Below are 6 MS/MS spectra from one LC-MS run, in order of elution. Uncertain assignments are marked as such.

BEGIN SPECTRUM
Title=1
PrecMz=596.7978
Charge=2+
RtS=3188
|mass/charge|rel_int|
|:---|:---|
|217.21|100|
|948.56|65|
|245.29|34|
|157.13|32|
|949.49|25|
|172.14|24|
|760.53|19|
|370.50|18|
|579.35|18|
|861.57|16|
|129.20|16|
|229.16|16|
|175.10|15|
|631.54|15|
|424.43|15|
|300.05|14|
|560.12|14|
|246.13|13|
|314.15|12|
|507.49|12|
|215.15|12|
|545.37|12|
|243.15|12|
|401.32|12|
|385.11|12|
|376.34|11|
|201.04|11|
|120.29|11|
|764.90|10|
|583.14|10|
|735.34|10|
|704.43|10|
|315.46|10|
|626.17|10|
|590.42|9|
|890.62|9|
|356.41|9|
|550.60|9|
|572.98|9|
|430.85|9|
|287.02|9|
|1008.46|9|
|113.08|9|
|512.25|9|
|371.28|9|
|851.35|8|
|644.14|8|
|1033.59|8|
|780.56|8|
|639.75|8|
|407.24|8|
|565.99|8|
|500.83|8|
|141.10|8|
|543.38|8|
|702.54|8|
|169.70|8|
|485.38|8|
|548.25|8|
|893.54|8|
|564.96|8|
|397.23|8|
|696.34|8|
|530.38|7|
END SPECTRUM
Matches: {"MLSTEDDILR": "99%"}
Chemical formula: C49H85N13O19S; Matched intensity: 37%; Order taken from the database: M1-L2
What each peak is:
- y1, 175.10
- y3, 401.32
- y5, 631.54
- y6, 760.53
- y7, 861.57
- y8, 948.56
- b2, 245.29
- y1-18, 157.13
- a2, 217.21
- y8+i, 949.49

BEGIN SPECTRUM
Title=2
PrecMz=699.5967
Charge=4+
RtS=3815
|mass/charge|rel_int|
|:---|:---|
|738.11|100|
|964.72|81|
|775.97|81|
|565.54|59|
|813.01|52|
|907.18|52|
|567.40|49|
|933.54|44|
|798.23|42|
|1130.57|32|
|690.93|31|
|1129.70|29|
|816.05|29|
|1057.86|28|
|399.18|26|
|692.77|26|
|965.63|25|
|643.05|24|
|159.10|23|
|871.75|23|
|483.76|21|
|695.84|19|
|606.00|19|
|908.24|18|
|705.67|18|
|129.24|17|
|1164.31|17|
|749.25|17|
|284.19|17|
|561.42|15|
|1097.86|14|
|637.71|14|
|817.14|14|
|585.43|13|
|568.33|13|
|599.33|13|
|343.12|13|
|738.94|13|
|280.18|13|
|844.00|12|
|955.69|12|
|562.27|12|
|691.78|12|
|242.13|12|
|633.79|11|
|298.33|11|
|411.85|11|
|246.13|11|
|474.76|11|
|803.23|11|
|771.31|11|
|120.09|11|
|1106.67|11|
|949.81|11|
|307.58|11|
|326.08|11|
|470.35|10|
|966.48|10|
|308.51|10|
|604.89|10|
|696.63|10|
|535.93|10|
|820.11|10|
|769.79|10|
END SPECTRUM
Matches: {"QTLQNPWDAFAEKHPVGSEVEGEVK": "99%"}
Chemical formula: C124H187N33O41; Matched intensity: 52%; Order taken from the database: Q1-L3, A11-K13, P15-V16, G17-V20, E21-E23, V24-K25
What each peak is:
- y2, 246.13
- y5, 561.42
- y9, 933.54
- y11, 1129.70
- y11(2+), 565.54
- y12(2+), 633.79
- y15(2+), 798.23
- y16(2+), 871.75
- y17(2+), 907.18
- y18(2+), 964.72
- y19(2+), 1057.86
- y19(3+), 705.67
- y20(3+), 738.11
- y21(3+), 775.97
- b3, 343.12
- b5, 585.43
- y7-18, 771.31
- b3-17, 326.08
- b5-18, 567.40
- F immonium, 120.09
- W immonium, 159.10
- b5-18+i, 568.33

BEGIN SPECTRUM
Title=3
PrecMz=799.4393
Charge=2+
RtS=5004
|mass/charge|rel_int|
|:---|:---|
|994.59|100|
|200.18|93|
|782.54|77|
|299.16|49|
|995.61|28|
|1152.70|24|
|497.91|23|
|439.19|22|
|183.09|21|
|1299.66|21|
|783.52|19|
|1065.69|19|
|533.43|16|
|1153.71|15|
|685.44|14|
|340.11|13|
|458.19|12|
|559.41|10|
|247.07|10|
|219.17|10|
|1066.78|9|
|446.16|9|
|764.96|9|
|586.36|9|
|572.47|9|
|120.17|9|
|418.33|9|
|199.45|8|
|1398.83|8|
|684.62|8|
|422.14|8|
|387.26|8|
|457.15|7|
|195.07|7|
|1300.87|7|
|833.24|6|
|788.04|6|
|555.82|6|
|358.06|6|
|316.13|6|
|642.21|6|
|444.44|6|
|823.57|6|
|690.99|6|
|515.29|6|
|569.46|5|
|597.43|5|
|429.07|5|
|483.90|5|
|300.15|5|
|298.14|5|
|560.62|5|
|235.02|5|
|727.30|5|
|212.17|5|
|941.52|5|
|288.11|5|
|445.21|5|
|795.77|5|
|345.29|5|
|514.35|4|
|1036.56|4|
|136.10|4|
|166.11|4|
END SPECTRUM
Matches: {"AQVFSAPDPLNLGLR": "99%"}
Chemical formula: C72H116N20O21; Matched intensity: 71%; Order taken from the database: A1-Q2, P7-D8, L14-R15
What each peak is:
- y2, 288.11
- y3, 345.29
- y4, 458.19
- y5, 572.47
- y6, 685.44
- y7, 782.54
- y9, 994.59
- y9(2+), 497.91
- y10, 1065.69
- y11, 1152.70
- y12, 1299.66
- y13, 1398.83
- b2, 200.18
- b3, 299.16
- b4, 446.16
- b2-17, 183.09
- b4-17, 429.07
- b5-18, 515.29
- b6-18, 586.36
- a4, 418.33
- b5 or y10(2+), 533.43
- F immonium, 120.17
- y7+i, 783.52
- y9+i, 995.61
- y10+i, 1066.78
- y11+i, 1153.71

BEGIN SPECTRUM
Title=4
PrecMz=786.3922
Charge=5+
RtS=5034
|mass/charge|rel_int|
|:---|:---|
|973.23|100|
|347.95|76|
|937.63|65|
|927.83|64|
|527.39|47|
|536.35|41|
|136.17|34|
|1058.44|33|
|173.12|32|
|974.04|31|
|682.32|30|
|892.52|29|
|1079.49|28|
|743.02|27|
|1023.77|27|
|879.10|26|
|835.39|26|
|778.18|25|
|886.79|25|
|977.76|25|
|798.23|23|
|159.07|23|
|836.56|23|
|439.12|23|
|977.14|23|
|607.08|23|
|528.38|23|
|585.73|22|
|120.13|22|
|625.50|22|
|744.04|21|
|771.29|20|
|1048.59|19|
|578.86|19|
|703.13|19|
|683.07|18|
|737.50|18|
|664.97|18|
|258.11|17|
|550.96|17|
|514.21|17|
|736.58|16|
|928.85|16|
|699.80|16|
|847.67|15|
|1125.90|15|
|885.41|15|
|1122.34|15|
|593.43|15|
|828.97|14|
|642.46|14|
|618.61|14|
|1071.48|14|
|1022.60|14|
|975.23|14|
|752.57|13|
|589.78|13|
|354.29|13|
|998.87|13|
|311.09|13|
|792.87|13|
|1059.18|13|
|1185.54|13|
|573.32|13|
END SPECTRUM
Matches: {"FHNELEDWLVSGEEQAVATTTVAARPAPEHDPAIAR": "90%"}
Chemical formula: C172H263N49O57; Matched intensity: 31%; Order taken from the database: F1-D7, L9-E14, T19-V22, A23-D31, P32-R36
What each peak is:
- y5, 527.39
- y14(2+), 736.58
- y18(2+), 937.63
- y19(2+), 973.23
- y20(2+), 1022.60
- y20(3+), 682.32
- y21(2+), 1058.44
- y22(2+), 1122.34
- b7, 885.41
- b8, 1071.48
- b8(2+), 536.35
- y18(3+) or y6-17, 625.50
- y6 or b10(2+), 642.46
- F immonium, 120.13
- W immonium, 159.07

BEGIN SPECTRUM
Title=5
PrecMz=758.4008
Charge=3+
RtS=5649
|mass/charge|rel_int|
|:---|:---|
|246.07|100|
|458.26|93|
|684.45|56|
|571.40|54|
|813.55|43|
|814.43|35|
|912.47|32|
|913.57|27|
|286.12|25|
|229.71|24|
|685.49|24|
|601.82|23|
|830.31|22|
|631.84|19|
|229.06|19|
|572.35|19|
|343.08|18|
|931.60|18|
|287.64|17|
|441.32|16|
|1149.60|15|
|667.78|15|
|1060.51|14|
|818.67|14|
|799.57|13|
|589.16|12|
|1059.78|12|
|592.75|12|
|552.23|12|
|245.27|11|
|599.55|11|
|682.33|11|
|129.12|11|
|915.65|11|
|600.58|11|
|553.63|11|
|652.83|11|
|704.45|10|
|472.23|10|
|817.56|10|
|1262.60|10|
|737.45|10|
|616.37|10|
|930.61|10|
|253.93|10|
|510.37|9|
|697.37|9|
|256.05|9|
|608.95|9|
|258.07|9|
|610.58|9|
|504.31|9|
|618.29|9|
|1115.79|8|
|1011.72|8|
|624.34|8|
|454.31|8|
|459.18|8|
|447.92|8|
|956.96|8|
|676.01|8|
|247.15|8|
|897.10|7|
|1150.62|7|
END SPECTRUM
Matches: {"AKEELMQFDGLVVEILPDAR": "99%"}
Chemical formula: C101H165N25O32S; Matched intensity: 51%; Order taken from the database: A1-Q7, F8-G10, L16-P17, A19-R20
What each peak is:
- y2, 246.07
- y5, 571.40
- y6, 684.45
- y7, 813.55
- y8, 912.47
- y9, 1011.72
- b7, 830.31
- b10, 1149.60
- b11, 1262.60
- b11(2+), 631.84
- b17(2+), 956.96
- b4(2+) or y4(2+), 229.71
- b5(2+) or y5(2+), 286.12
- b4-17 or y4-17, 441.32
- y4 or b4, 458.26
- y5+i, 572.35
- y6+i, 685.49
- b10+i, 1150.62

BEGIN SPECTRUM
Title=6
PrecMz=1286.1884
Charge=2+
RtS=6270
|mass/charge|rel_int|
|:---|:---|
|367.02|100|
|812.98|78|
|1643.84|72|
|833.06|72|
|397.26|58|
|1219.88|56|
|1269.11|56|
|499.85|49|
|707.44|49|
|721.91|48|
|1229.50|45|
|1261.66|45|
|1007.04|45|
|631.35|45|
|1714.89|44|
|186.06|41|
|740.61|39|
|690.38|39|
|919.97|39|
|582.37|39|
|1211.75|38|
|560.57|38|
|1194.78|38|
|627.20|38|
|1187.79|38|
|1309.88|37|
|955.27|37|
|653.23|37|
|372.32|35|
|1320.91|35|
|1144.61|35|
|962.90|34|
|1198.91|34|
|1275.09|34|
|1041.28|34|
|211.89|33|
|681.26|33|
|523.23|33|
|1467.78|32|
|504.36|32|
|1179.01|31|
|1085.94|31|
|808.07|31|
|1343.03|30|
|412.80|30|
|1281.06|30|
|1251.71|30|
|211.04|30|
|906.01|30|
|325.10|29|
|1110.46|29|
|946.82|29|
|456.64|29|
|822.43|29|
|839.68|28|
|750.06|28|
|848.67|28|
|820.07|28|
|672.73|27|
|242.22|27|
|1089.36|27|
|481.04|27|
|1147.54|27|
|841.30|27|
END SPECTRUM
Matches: {"TALQDAASVAGLLVTTEAMVADAPKK": "60%"}
What each peak is:
- y3, 372.32
- y12, 1261.66
- y16, 1643.84
- y16(2+), 822.43
- y17, 1714.89
- b13, 1211.75
- y8-18, 841.30
- b4-17, 397.26
- b6-18, 582.37
- b7-18, 653.23

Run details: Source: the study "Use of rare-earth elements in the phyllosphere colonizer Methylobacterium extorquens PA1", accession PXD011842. Organism: Methylorubrum extorquens PA1. Recorded for this sample: strain: PA1; material: bacterial cells. Proteolysis: trypsin. Run on Orbitrap Fusion, fragmented with HCD. The fragment scans are low resolution (about ±0.5 m/z).